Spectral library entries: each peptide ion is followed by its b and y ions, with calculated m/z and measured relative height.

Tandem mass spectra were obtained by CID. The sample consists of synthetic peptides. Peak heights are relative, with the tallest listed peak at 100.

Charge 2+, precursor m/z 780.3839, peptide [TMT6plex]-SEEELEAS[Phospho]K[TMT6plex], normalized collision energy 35
- 317.202 11 <b1>
- 372.181 4 <y4²⁺>
- 376.276 100 <y1>
- 428.723 7 <y5²⁺>
- 446.245 29 <b2>
- 493.244 4 <y6²⁺>
- 543.274 7 <y2>
- 557.765 7 <y7²⁺>
- 575.287 43 <b3>
- 614.311 29 <y3>
- 622.286 7 <y8²⁺>
- 704.330 57 <b4>
- 743.354 18 <y4>
- 817.414 39 <b5>
- 856.438 18 <y5>
- 946.457 89 <b6>
- 985.480 11 <y6>
- 1017.494 29 <b7>
- 1114.523 7 <y7>
- 1184.492 7 <b8>

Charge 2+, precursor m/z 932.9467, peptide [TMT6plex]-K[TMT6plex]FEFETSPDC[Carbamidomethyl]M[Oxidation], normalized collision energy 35
- 326.084 3 <y2>
- 441.111 3 <y3>
- 538.164 30 <y4>
- 570.329 9 <b5²⁺>
- 587.428 7 <b1>
- 620.853 6 <b6²⁺>
- 625.196 7 <y5>
- 664.369 14 <b7²⁺>
- 712.895 3 <b8²⁺>
- 726.243 19 <y6>
- 734.497 4 <b2>
- 770.408 100 <b9²⁺>
- 850.424 43 <b10²⁺>
- 855.286 12 <y7>
- 863.539 13 <b3>
- 1002.354 2 <y8>
- 1010.608 7 <b4>
- 1139.650 17 <b5>
- 1240.698 14 <b6>
- 1278.465 2 <y10>
- 1327.730 37 <b7>
- 1539.810 5 <b9>

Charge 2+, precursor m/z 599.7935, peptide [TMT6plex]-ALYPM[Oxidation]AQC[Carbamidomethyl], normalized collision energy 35
- 179.048 6 <y1>
- 301.207 2 <b1>
- 307.107 6 <y2>
- 378.144 5 <y3>
- 414.291 11 <b2>
- 525.180 8 <y4>
- 577.355 100 <b3>
- 622.232 42 <y5>
- 674.407 5 <b4>
- 785.296 8 <y6>
- 821.443 20 <b5>
- 892.480 16 <b6>
- 1020.539 18 <b7>

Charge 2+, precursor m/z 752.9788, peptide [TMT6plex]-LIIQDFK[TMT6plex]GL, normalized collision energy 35
- 343.254 36 <b1>
- 456.338 42 <b2>
- 546.381 11 <y3>
- 569.422 27 <b3>
- 658.921 57 <b7²⁺>
- 687.431 25 <b8²⁺>
- 693.450 100 <y4>
- 697.481 21 <b4>
- 808.477 22 <y5>
- 812.508 87 <b5>
- 936.535 32 <y6>
- 959.576 6 <b6>
- 1049.619 47 <y7>
- 1162.703 34 <y8>

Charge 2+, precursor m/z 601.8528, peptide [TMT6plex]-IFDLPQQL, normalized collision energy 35
- 260.160 8 <y2>
- 343.254 2 <b1>
- 388.219 1 <y3>
- 485.272 51 <y4>
- 490.323 3 <b2>
- 605.350 1 <b3>
- 713.383 2 <y6>
- 718.434 100 <b4>
- 815.486 2 <b5>
- 860.451 1 <y7>
- 943.545 26 <b6>
- 1071.604 1 <b7>

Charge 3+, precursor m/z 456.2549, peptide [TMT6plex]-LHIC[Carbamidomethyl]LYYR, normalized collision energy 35
- 175.119 3 <y1>
- 240.660 13 <b2²⁺>
- 297.202 10 <b3²⁺>
- 338.182 7 <y2>
- 343.254 16 <b1>
- 377.218 46 <b4²⁺>
- 387.684 8 <y5²⁺>
- 433.760 5 <b5²⁺>
- 444.226 52 <y6²⁺>
- 480.313 100 <b2>
- 501.246 28 <y3>
- 515.291 7 <b6²⁺>
- 593.397 14 <b3>
- 596.823 1 <b7²⁺>
- 614.330 44 <y4>
- 753.428 1 <b4>
- 774.360 31 <y5>
- 887.444 2 <y6>

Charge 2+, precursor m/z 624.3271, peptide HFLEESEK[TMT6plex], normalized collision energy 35
- 285.135 38 <b2>
- 372.172 1 <b6²⁺>
- 376.276 19 <y1>
- 398.219 7 <b3>
- 425.721 1 <y5²⁺>
- 482.263 1 <y6²⁺>
- 505.318 13 <y2>
- 527.261 13 <b4>
- 555.798 7 <y7²⁺>
- 592.350 100 <y3>
- 656.304 12 <b5>
- 721.393 23 <y4>
- 743.336 4 <b6>
- 850.436 38 <y5>
- 872.378 6 <b7>
- 963.520 75 <y6>
- 1110.588 13 <y7>

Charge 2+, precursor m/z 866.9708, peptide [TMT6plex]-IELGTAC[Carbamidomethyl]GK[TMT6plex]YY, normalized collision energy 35
- 343.254 30 <b1>
- 345.145 16 <y2>
- 460.231 1 <y5²⁺>
- 472.297 83 <b2>
- 546.273 1 <y7²⁺>
- 585.381 42 <b3>
- 642.402 27 <b4>
- 694.902 89 <b9²⁺>
- 695.847 37 <y10²⁺>
- 702.402 9 <y3>
- 743.450 23 <b5>
- 759.424 31 <y4>
- 776.434 100 <b10²⁺>
- 814.487 24 <b6>
- 919.455 45 <y5>
- 974.518 17 <b7>
- 990.492 44 <y6>
- 1031.539 8 <b8>
- 1091.539 29 <y7>
- 1148.561 94 <y8>
- 1261.645 58 <y9>
- 1388.797 25 <b9>
- 1390.687 59 <y10>

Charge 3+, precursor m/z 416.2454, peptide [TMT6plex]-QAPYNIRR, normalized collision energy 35
- 166.114 1 <y2²⁺>
- 175.119 34 <y1>
- 222.656 3 <y3²⁺>
- 279.677 7 <y4²⁺>
- 331.220 10 <y2>
- 358.229 28 <b1>
- 361.209 1 <y5²⁺>
- 409.735 17 <y6²⁺>
- 429.266 100 <b2>
- 444.304 6 <y3>
- 445.254 19 <y7²⁺>
- 526.319 4 <b3>
- 536.809 79 <b7²⁺>
- 558.347 9 <y4>
- 689.382 13 <b4>
- 721.410 2 <y5>
- 803.425 11 <b5>
- 818.463 2 <y6>
- 916.509 5 <b6>

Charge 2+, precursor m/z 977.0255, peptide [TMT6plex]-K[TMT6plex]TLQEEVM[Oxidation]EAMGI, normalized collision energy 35
- 587.428 4 <b1>
- 594.355 11 <b6²⁺>
- 643.890 12 <b7²⁺>
- 667.279 1 <y6>
- 688.476 1 <b2>
- 717.407 16 <b8²⁺>
- 781.929 34 <b9²⁺>
- 801.560 3 <b3>
- 817.447 100 <b10²⁺>
- 882.967 38 <b11²⁺>
- 911.478 23 <b12²⁺>
- 929.618 5 <b4>
- 1058.661 5 <b5>
- 1187.704 7 <b6>
- 1286.772 12 <b7>
- 1433.807 2 <b8>
- 1562.850 1 <b9>

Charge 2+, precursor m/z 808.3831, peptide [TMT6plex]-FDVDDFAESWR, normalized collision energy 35
- 361.198 3 <y2>
- 377.239 11 <b1>
- 448.230 31 <y3>
- 492.266 62 <b2>
- 577.273 3 <y4>
- 591.334 10 <b3>
- 648.310 4 <y5>
- 706.361 71 <b4>
- 795.378 100 <y6>
- 821.388 95 <b5>
- 910.405 65 <y7>
- 968.456 12 <b6>
- 1025.432 15 <y8>
- 1039.493 14 <b7>
- 1124.501 51 <y9>
- 1168.536 36 <b8>
- 1239.528 15 <y10>
- 1255.568 13 <b9>
- 1441.647 5 <b10>